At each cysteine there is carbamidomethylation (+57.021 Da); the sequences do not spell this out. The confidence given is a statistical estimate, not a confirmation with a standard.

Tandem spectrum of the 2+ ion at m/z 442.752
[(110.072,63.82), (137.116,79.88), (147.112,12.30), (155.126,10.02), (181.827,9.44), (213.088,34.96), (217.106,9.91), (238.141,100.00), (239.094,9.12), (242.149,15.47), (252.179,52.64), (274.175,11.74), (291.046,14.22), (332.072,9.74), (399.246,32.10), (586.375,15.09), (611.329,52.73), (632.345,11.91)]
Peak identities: 155.126 = y1+, 252.179 = y2+, 399.246 = y3+, 611.329 = y5+, 274.175 = b2+, 137.116 = y1-H2O+, 213.088 = internal PD, 110.072 = immonium H
Call: K(+8.01)HPDFPK(+8.01) [high, 99%]
Molecular formula: C29[13C]12H61N7[15N]4O10; Matched intensity: 62%; Bonds covered: 4 of 6; Protein match: Nucleolar transcription factor 1 (UBTF, P17480); Position in protein: 107-113; Measured neutral mass: 883.489 Da; Residues the ladder does not order: K1-H2, P3-D4

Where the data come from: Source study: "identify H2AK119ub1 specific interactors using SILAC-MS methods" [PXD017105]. The specimen is from Homo sapiens. Experimental condition: strain: HEK293T; material: nuclear extract pull-down; extract: mononucleosome pull-down, in-gel digest; bait: H2AK119ub1 mononucleosome and unmodified H2A mononucleosome mixed. Protein digestion was performed with trypsin. Setup: Q Exactive, HCD.